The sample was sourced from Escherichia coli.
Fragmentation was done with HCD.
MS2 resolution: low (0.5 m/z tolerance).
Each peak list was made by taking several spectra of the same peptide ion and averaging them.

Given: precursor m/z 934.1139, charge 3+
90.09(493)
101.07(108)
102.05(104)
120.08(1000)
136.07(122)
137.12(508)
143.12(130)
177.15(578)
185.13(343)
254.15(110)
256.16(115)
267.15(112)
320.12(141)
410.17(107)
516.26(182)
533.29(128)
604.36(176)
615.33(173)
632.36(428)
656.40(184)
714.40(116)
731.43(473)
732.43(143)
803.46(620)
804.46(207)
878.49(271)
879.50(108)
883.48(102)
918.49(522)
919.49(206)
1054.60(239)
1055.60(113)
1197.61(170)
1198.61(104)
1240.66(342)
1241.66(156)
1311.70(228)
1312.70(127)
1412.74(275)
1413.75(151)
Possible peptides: {"KGNANVVFF[Trioxidation]DGITAGEK[Trioxidation]DFSTLVAR[Trioxidation]": "possible, 60%"}
Fragment ions:
90.09(493) [unknown]
101.07(108) [a1]
102.05(104) [unknown]
120.08(1000) [immonium F]
136.07(122) [unknown]
137.12(508) [unknown]
143.12(130) [unknown]
177.15(578) [unknown]
185.13(343) [unknown]
254.15(110) [y4++]
256.16(115) [unknown]
267.15(112) [unknown]
320.12(141) [unknown]
410.17(107) [unknown]
516.26(182) [unknown]
533.29(128) [unknown]
604.36(176) [unknown]
615.33(173) [unknown]
632.36(428) [unknown]
656.40(184) [unknown]
714.40(116) [unknown]
731.43(473) [unknown]
732.43(143) [unknown]
803.46(620) [b22+++]
804.46(207) [unknown]
878.49(271) [unknown]
879.50(108) [unknown]
883.48(102) [unknown]
918.49(522) [unknown]
919.49(206) [unknown]
1054.60(239) [unknown]
1055.60(113) [unknown]
1197.61(170) [b11]
1198.61(104) [b11 isotope]
1240.66(342) [unknown]
1241.66(156) [unknown]
1311.70(228) [unknown]
1312.70(127) [unknown]
1412.74(275) [unknown]
1413.75(151) [unknown]